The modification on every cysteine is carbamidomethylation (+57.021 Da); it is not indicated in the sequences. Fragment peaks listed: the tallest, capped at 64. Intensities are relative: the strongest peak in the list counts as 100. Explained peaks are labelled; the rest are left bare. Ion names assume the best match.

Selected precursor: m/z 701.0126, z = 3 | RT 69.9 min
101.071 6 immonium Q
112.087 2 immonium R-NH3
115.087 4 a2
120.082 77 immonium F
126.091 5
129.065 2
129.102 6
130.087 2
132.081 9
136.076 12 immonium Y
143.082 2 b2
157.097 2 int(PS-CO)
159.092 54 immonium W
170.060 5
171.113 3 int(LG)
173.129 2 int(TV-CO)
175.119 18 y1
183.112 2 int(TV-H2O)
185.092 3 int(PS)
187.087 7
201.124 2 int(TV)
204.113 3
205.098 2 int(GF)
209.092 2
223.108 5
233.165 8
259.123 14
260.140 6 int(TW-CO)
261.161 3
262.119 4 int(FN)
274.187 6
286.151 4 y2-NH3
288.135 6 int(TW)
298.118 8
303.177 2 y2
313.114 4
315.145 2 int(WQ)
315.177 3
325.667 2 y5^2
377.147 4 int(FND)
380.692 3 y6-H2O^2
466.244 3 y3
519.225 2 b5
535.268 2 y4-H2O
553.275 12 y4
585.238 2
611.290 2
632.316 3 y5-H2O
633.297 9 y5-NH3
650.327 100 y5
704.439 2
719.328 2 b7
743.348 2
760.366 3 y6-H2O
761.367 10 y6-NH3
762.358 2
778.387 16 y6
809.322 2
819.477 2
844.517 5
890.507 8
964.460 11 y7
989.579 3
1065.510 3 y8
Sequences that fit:
1. AAFNDTVLGFTWQPSYQR	99%
Modified residues: none
Error: +4.5 ppm
Share of listed intensity explained: 77%
Backbone bonds with an ion: 11 of 17
Stretches of unproven order: F3-D5, T6-V7, L8-F10

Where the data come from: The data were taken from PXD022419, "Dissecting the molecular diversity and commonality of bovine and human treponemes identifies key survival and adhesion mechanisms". The sample: material: cell pellet. The enzyme used for digestion was trypsin. Run on Q Exactive.